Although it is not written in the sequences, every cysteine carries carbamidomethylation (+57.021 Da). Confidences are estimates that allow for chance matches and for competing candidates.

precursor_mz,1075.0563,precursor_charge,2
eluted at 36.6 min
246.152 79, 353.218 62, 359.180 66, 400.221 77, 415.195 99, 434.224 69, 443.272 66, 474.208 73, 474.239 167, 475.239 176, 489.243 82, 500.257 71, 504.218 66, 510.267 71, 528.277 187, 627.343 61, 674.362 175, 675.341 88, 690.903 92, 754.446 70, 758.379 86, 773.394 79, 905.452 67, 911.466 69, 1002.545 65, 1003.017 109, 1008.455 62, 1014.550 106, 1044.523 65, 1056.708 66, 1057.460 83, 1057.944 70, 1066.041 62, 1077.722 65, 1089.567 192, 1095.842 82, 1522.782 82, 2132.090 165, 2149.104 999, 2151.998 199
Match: GAISAAGVYNGVSATGVSIGAGGGR [highly likely, 90%]
Modified residues: none
Share of listed intensity explained: 46%
Bond coverage: 7 of 24
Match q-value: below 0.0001
Taxon: Caulobacter vibrioides
Precursor neutral mass: 2148.098 Da
Stretches of unproven order: G1-A5, A6-G7, Y9-V12, A14-V17, S18-I19, G20-R25
Peak identities:
246.152 79 ?, 353.218 62 ?, 359.180 66 ?, 400.221 77 b5, 415.195 99 ?, 434.224 69 ?, 443.272 66 ?, 474.208 73 ?, 474.239 167 y6, 475.239 176 ?, 489.243 82 ?, 500.257 71 ?, 504.218 66 ?, 510.267 71 b7-H2O, 528.277 187 b7, 627.343 61 b8, 674.362 175 y8, 675.341 88 ?, 690.903 92 ?, 754.446 70 ?, 758.379 86 ?, 773.394 79 ?, 905.452 67 ?, 911.466 69 ?, 1002.545 65 y12, 1003.017 109 ?, 1008.455 62 ?, 1014.550 106 ?, 1044.523 65 ?, 1056.708 66 ?, 1057.460 83 ?, 1057.944 70 ?, 1066.041 62 precursor-H2O^2, 1077.722 65 ?, 1089.567 192 y13, 1095.842 82 ?, 1522.782 82 y17, 2132.090 165 ?, 2149.104 999 precursor, 2151.998 199 ?

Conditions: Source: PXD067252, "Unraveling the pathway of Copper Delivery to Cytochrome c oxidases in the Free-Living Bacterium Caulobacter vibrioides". The biological source of the sample is Caulobacter vibrioides NA1000. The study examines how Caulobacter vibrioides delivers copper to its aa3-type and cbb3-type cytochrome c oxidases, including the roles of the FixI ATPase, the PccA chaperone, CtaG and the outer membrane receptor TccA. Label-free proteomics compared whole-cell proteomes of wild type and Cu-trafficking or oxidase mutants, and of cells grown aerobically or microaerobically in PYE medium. Conditions of this sample: strain: NA1000; material: whole cells. enzyme=trypsin. Instrument for these spectra: timsTOF Pro.